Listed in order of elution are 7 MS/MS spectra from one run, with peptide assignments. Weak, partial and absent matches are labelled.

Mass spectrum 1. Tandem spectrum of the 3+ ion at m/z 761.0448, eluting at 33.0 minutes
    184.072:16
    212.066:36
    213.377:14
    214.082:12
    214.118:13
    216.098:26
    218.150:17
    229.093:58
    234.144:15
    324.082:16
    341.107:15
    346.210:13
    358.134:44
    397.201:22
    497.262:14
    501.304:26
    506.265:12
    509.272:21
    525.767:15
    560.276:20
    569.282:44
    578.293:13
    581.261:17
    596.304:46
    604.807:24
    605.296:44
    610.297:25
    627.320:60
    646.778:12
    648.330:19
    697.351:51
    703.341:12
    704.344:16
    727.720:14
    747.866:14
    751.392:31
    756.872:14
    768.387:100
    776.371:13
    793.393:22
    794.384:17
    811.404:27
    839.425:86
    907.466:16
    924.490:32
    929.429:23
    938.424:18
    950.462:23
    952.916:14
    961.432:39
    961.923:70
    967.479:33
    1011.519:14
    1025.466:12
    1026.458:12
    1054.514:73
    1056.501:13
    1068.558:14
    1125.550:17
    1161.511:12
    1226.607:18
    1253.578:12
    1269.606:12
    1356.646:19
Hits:
  QAGRVDPSLSGSASQAATSYQAK at M+1 0.99
Identified fragments:
    184.072:16 "?"
    212.066:36 "?"
    213.377:14 "?"
    214.082:12 "?"
    214.118:13 "?"
    216.098:26 "int. SQ"
    218.150:17 "y2"
    229.093:58 "?"
    234.144:15 "?"
    324.082:16 "?"
    341.107:15 "?"
    346.210:13 "y3"
    358.134:44 "?"
    397.201:22 "b8-18(2+)"
    497.262:14 "b10-18(2+)"
    501.304:26 "?"
    506.265:12 "b10(2+)"
    509.272:21 "y4"
    525.767:15 "b11-18(2+)"
    560.276:20 "?"
    569.282:44 "b12-18(2+)"
    578.293:13 "b12(2+)"
    581.261:17 "?"
    596.304:46 "y5"
    604.807:24 "b13-18(2+)"
    605.296:44 "b13-17(2+)"
    610.297:25 "b6-17"
    627.320:60 "b6"
    646.778:12 "?"
    648.330:19 "?"
    697.351:51 "y6"
    703.341:12 "?"
    704.344:16 "?"
    727.720:14 "?"
    747.866:14 "b16-18(2+)"
    751.392:31 "?"
    756.872:14 "b16(2+)"
    768.387:100 "y7"
    776.371:13 "?"
    793.393:22 "b8-18"
    794.384:17 "b8-17"
    811.404:27 "b8"
    839.425:86 "y8"
    907.466:16 "b9-17"
    924.490:32 "b9"
    929.429:23 "?"
    938.424:18 "?"
    950.462:23 "y9-17"
    952.916:14 "?"
    961.432:39 "?"
    961.923:70 "?"
    967.479:33 "y9"
    1011.519:14 "b10"
    1025.466:12 "?"
    1026.458:12 "?"
    1054.514:73 "y10"
    1056.501:13 "?"
    1068.558:14 "?"
    1125.550:17 "y11"
    1161.511:12 "?"
    1226.607:18 "b13"
    1253.578:12 "?"
    1269.606:12 "y13"
    1356.646:19 "y14"

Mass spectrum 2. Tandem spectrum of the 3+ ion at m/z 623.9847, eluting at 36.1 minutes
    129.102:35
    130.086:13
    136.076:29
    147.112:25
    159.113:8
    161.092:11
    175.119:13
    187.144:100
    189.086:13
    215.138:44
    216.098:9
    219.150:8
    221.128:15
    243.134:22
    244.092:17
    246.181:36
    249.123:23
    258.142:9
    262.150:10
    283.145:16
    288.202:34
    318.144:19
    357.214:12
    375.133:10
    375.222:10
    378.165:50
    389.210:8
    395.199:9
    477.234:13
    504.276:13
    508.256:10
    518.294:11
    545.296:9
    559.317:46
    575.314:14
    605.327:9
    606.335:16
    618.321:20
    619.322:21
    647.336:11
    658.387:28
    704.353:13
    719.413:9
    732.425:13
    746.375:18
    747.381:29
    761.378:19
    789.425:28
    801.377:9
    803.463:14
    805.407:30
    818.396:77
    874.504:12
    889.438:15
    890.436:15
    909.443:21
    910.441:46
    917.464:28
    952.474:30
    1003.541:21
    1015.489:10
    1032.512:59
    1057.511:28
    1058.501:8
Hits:
  VSTKEPYFVGNDNASIK at M+1 0.90
Identified fragments:
    129.102:35 "y1-18"
    130.086:13 "y1-17"
    136.076:29 "immonium Y"
    147.112:25 "y1"
    159.113:8 "a2"
    161.092:11 "?"
    175.119:13 "?"
    187.144:100 "?"
    189.086:13 "?"
    215.138:44 "?"
    216.098:9 "?"
    219.150:8 "?"
    221.128:15 "?"
    243.134:22 "?"
    244.092:17 "?"
    246.181:36 "?"
    249.123:23 "?"
    258.142:9 "y5-17(2+)"
    262.150:10 "?"
    283.145:16 "?"
    288.202:34 "?"
    318.144:19 "?"
    357.214:12 "?"
    375.133:10 "?"
    375.222:10 "?"
    378.165:50 "?"
    389.210:8 "?"
    395.199:9 "?"
    477.234:13 "?"
    504.276:13 "?"
    508.256:10 "?"
    518.294:11 "?"
    545.296:9 "b5"
    559.317:46 "?"
    575.314:14 "?"
    605.327:9 "?"
    606.335:16 "?"
    618.321:20 "?"
    619.322:21 "?"
    647.336:11 "y6"
    658.387:28 "?"
    704.353:13 "?"
    719.413:9 "?"
    732.425:13 "?"
    746.375:18 "?"
    747.381:29 "?"
    761.378:19 "y7"
    789.425:28 "?"
    801.377:9 "y8-17"
    803.463:14 "?"
    805.407:30 "b7"
    818.396:77 "y8"
    874.504:12 "?"
    889.438:15 "?"
    890.436:15 "?"
    909.443:21 "?"
    910.441:46 "?"
    917.464:28 "y9"
    952.474:30 "b8"
    1003.541:21 "?"
    1015.489:10 "?"
    1032.512:59 "?"
    1057.511:28 "?"
    1058.501:8 "?"

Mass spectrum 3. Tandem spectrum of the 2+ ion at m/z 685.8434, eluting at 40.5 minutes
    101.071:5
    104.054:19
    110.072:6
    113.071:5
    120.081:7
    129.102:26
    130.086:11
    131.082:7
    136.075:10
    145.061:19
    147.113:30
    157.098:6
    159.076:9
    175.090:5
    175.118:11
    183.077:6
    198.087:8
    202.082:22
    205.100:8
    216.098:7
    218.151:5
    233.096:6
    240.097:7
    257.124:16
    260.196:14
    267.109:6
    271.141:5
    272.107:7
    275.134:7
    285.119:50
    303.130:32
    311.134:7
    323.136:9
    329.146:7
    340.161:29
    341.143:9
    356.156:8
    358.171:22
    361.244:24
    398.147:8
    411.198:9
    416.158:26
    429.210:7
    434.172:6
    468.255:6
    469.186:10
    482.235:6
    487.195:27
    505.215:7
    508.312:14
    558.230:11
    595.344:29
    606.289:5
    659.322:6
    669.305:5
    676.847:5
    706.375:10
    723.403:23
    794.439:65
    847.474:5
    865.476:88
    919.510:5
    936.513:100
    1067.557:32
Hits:
  SGGTMAAAQSFTIK at M+1 0.99
Identified fragments:
    101.071:5 "immonium Q"
    104.054:19 "immonium M"
    110.072:6 "?"
    113.071:5 "?"
    120.081:7 "immonium F"
    129.102:26 "y1-18"
    130.086:11 "y1-17"
    131.082:7 "int. GT-28"
    136.075:10 "?"
    145.061:19 "b2"
    147.113:30 "y1"
    157.098:6 "?"
    159.076:9 "int. GT"
    175.090:5 "?"
    175.118:11 "?"
    183.077:6 "?"
    198.087:8 "int. QS-18"
    202.082:22 "b3"
    205.100:8 "int. TM-28"
    216.098:7 "int. QS"
    218.151:5 "?"
    233.096:6 "int. TM"
    240.097:7 "?"
    257.124:16 "?"
    260.196:14 "y2"
    267.109:6 "?"
    271.141:5 "int. AAQ"
    272.107:7 "?"
    275.134:7 "a4"
    285.119:50 "b4-18"
    303.130:32 "b4"
    311.134:7 "?"
    323.136:9 "?"
    329.146:7 "?"
    340.161:29 "?"
    341.143:9 "?"
    356.156:8 "?"
    358.171:22 "int. AAQS"
    361.244:24 "y3"
    398.147:8 "?"
    411.198:9 "?"
    416.158:26 "b5-18"
    429.210:7 "?"
    434.172:6 "b5"
    468.255:6 "?"
    469.186:10 "?"
    482.235:6 "?"
    487.195:27 "b6-18"
    505.215:7 "?"
    508.312:14 "y4"
    558.230:11 "b7-18"
    595.344:29 "y5"
    606.289:5 "?"
    659.322:6 "?"
    669.305:5 "?"
    676.847:5 "?"
    706.375:10 "y6-17"
    723.403:23 "y6"
    794.439:65 "y7"
    847.474:5 "y8-18"
    865.476:88 "y8"
    919.510:5 "?"
    936.513:100 "y9"
    1067.557:32 "y10"

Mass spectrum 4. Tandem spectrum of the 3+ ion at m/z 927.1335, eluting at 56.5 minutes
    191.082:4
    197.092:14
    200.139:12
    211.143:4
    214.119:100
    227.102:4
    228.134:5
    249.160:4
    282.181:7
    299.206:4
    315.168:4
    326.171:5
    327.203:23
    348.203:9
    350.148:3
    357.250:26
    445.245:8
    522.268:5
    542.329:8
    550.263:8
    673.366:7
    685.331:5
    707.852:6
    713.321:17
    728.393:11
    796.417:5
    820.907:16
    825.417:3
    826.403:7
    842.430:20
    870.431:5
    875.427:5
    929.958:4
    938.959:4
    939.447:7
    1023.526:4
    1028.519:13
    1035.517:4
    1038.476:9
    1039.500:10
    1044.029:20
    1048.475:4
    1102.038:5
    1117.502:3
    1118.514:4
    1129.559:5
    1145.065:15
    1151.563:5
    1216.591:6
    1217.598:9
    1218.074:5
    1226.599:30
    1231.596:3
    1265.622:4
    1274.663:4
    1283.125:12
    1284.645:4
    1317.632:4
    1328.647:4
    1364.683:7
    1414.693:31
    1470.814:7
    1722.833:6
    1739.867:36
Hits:
  VNIYSDPLHPEVPTSTWNGEGQPIK at M+1 0.99
Identified fragments:
    191.082:4 "?"
    197.092:14 "b2-17"
    200.139:12 "int. NI-28"
    211.143:4 "int. PL"
    214.119:100 "b2"
    227.102:4 "int. PE"
    228.134:5 "int. NI"
    249.160:4 "?"
    282.181:7 "?"
    299.206:4 "a3"
    315.168:4 "?"
    326.171:5 "int. DPL"
    327.203:23 "b3"
    348.203:9 "int. PLH"
    350.148:3 "?"
    357.250:26 "y3"
    445.245:8 "?"
    522.268:5 "?"
    542.329:8 "y5"
    550.263:8 "?"
    673.366:7 "int. PLHPEV"
    685.331:5 "?"
    707.852:6 "y13(2+)"
    713.321:17 "?"
    728.393:11 "y7"
    796.417:5 "?"
    820.907:16 "?"
    825.417:3 "b15(2+)"
    826.403:7 "?"
    842.430:20 "y8"
    870.431:5 "y16(2+)"
    875.427:5 "?"
    929.958:4 "y17-18(2+)"
    938.959:4 "y17(2+)"
    939.447:7 "?"
    1023.526:4 "?"
    1028.519:13 "y9"
    1035.517:4 "y19-17(2+)"
    1038.476:9 "?"
    1039.500:10 "b9"
    1044.029:20 "y19(2+)"
    1048.475:4 "?"
    1102.038:5 "?"
    1117.502:3 "?"
    1118.514:4 "?"
    1129.559:5 "y10"
    1145.065:15 "y21(2+)"
    1151.563:5 "?"
    1216.591:6 "y11"
    1217.598:9 "y22-18(2+)"
    1218.074:5 "y22-17(2+)"
    1226.599:30 "y22(2+)"
    1231.596:3 "?"
    1265.622:4 "b11"
    1274.663:4 "?"
    1283.125:12 "y23(2+)"
    1284.645:4 "?"
    1317.632:4 "y12"
    1328.647:4 "?"
    1364.683:7 "b12"
    1414.693:31 "y13"
    1470.814:7 "?"
    1722.833:6 "y16-17"
    1739.867:36 "y16"

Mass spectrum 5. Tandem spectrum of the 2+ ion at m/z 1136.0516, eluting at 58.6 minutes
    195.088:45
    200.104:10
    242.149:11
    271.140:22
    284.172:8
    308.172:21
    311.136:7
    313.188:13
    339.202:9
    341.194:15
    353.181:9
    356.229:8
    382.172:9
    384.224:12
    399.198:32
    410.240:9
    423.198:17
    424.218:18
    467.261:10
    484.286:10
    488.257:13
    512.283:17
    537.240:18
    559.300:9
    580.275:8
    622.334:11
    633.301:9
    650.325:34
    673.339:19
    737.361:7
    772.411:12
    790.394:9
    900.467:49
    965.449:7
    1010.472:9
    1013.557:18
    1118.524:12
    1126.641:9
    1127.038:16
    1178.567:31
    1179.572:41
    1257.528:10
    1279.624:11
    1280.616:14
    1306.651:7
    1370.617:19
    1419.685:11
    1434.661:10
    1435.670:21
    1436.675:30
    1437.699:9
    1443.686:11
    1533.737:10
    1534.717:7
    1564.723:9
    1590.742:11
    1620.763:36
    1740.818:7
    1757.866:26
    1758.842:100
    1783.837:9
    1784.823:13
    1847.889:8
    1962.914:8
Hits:
  AAQAGIPAFYTPAGYGTEVAEGK at M+2 0.80
Identified fragments:
    195.088:45 "?"
    200.104:10 "?"
    242.149:11 "int. AGI"
    271.140:22 "b3"
    284.172:8 "?"
    308.172:21 "?"
    311.136:7 "?"
    313.188:13 "?"
    339.202:9 "int. AGIP"
    341.194:15 "?"
    353.181:9 "?"
    356.229:8 "?"
    382.172:9 "b5-17"
    384.224:12 "?"
    399.198:32 "b5"
    410.240:9 "?"
    423.198:17 "?"
    424.218:18 "?"
    467.261:10 "?"
    484.286:10 "a6"
    488.257:13 "?"
    512.283:17 "b6"
    537.240:18 "?"
    559.300:9 "?"
    580.275:8 "int. PAFYT"
    622.334:11 "?"
    633.301:9 "?"
    650.325:34 "?"
    673.339:19 "?"
    737.361:7 "?"
    772.411:12 "?"
    790.394:9 "y8"
    900.467:49 "?"
    965.449:7 "?"
    1010.472:9 "y10"
    1013.557:18 "?"
    1118.524:12 "?"
    1126.641:9 "?"
    1127.038:16 "?"
    1178.567:31 "y12"
    1179.572:41 "y12 M+1"
    1257.528:10 "?"
    1279.624:11 "y13"
    1280.616:14 "?"
    1306.651:7 "?"
    1370.617:19 "?"
    1419.685:11 "?"
    1434.661:10 "?"
    1435.670:21 "?"
    1436.675:30 "?"
    1437.699:9 "?"
    1443.686:11 "?"
    1533.737:10 "?"
    1534.717:7 "?"
    1564.723:9 "?"
    1590.742:11 "?"
    1620.763:36 "b17-17"
    1740.818:7 "y17-17"
    1757.866:26 "?"
    1758.842:100 "?"
    1783.837:9 "?"
    1784.823:13 "?"
    1847.889:8 "b19-18"
    1962.914:8 "?"

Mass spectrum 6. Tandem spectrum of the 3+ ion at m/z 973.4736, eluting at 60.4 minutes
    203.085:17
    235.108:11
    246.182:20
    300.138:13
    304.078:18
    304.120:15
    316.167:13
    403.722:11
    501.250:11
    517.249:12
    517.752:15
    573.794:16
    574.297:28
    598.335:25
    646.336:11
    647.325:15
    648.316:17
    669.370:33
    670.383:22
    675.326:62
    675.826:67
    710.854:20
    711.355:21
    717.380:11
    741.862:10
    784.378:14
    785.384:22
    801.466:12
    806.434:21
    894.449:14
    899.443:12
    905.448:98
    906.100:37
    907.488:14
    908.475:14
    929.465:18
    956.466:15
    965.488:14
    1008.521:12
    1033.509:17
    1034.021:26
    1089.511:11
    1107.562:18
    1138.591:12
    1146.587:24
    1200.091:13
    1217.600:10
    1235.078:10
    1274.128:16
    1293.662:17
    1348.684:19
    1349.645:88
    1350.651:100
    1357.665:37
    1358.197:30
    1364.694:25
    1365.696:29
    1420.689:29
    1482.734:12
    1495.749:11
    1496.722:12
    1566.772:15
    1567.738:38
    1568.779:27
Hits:
  MAPAFN(+0.98)AFHTFLFAPDETTHAGGTHVK at M+2 0.50
  MAPAFNAFHTFLFAPDETTHAGGTHVK at M+3 0.40
Identified fragments under the best match:
    203.085:17 "b2"
    235.108:11 "?"
    246.182:20 "y2"
    300.138:13 "b3"
    304.078:18 "?"
    304.120:15 "?"
    316.167:13 "int. PAF"
    403.722:11 "y8(2+)"
    501.250:11 "?"
    517.249:12 "?"
    517.752:15 "?"
    573.794:16 "?"
    574.297:28 "?"
    598.335:25 "y6"
    646.336:11 "?"
    647.325:15 "?"
    648.316:17 "?"
    669.370:33 "y7"
    670.383:22 "?"
    675.326:62 "b12(2+)"
    675.826:67 "b12(2+) M+1"
    710.854:20 "y14(2+)"
    711.355:21 "y14(2+) M+1"
    717.380:11 "?"
    741.862:10 "?"
    784.378:14 "b14(2+)"
    785.384:22 "?"
    801.466:12 "?"
    806.434:21 "y8"
    894.449:14 "?"
    899.443:12 "?"
    905.448:98 "y17-18(2+)"
    906.100:37 "?"
    907.488:14 "y9"
    908.475:14 "?"
    929.465:18 "?"
    956.466:15 "y18-17(2+)"
    965.488:14 "?"
    1008.521:12 "y10"
    1033.509:17 "y19(2+)"
    1034.021:26 "?"
    1089.511:11 "b10"
    1107.562:18 "?"
    1138.591:12 "?"
    1146.587:24 "?"
    1200.091:13 "y22(2+)"
    1217.600:10 "?"
    1235.078:10 "?"
    1274.128:16 "?"
    1293.662:17 "?"
    1348.684:19 "y25-18(2+)"
    1349.645:88 "b12"
    1350.651:100 "b12 M+1"
    1357.665:37 "y25(2+)"
    1358.197:30 "?"
    1364.694:25 "?"
    1365.696:29 "?"
    1420.689:29 "y14"
    1482.734:12 "?"
    1495.749:11 "?"
    1496.722:12 "b13"
    1566.772:15 "?"
    1567.738:38 "b14"
    1568.779:27 "?"

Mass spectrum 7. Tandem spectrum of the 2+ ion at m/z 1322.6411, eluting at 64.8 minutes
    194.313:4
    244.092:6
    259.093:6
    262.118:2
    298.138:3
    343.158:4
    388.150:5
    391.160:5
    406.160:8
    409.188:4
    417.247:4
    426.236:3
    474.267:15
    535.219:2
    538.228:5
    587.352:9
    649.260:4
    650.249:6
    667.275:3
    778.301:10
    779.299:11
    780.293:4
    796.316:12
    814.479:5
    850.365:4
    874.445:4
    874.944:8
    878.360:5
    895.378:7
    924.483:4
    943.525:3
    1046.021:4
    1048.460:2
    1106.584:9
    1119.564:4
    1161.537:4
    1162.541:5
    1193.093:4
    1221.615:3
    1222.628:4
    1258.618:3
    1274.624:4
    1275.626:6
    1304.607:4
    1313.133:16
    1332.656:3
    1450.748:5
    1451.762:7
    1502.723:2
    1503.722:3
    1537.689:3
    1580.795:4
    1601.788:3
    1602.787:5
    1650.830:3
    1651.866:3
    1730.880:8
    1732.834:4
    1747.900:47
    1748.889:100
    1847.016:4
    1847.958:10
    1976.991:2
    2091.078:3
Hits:
  EEFFSETPPEKTDYENILGGNVK at M+1 0.90
Identified fragments:
    194.313:4 "?"
    244.092:6 "?"
    259.093:6 "b2"
    262.118:2 "?"
    298.138:3 "?"
    343.158:4 "?"
    388.150:5 "b3-18"
    391.160:5 "?"
    406.160:8 "b3"
    409.188:4 "?"
    417.247:4 "y4"
    426.236:3 "?"
    474.267:15 "y5"
    535.219:2 "b4-18"
    538.228:5 "?"
    587.352:9 "y6"
    649.260:4 "?"
    650.249:6 "?"
    667.275:3 "?"
    778.301:10 "?"
    779.299:11 "?"
    780.293:4 "?"
    796.316:12 "?"
    814.479:5 "y8"
    850.365:4 "?"
    874.445:4 "?"
    874.944:8 "?"
    878.360:5 "?"
    895.378:7 "?"
    924.483:4 "?"
    943.525:3 "y9"
    1046.021:4 "y19(2+)"
    1048.460:2 "?"
    1106.584:9 "y10"
    1119.564:4 "y20(2+)"
    1161.537:4 "?"
    1162.541:5 "?"
    1193.093:4 "y21(2+)"
    1221.615:3 "y11"
    1222.628:4 "y11 M+1"
    1258.618:3 "?"
    1274.624:4 "?"
    1275.626:6 "?"
    1304.607:4 "?"
    1313.133:16 "precursor-18(2+)"
    1332.656:3 "?"
    1450.748:5 "y13"
    1451.762:7 "y13 M+1"
    1502.723:2 "?"
    1503.722:3 "?"
    1537.689:3 "b13"
    1580.795:4 "?"
    1601.788:3 "?"
    1602.787:5 "?"
    1650.830:3 "?"
    1651.866:3 "?"
    1730.880:8 "?"
    1732.834:4 "?"
    1747.900:47 "?"
    1748.889:100 "?"
    1847.016:4 "?"
    1847.958:10 "?"
    1976.991:2 "?"
    2091.078:3 "?"

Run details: The sample was taken from Maribacter sp. MAR_2009_72. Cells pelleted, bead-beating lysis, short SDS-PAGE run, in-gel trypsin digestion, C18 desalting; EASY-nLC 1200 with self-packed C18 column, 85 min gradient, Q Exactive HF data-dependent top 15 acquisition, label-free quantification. Sample details: strain: MAR_2009_72 (DSM 29384); material: cells; medium: HaHa_100V with 0.3 g/L casamino acids; treatment: galactose; dose: 2 g/L; time: harvest at OD600 0.25. The sample was digested using trypsin. The instrument in this experiment was Q Exactive HF; ions were fragmented by HCD.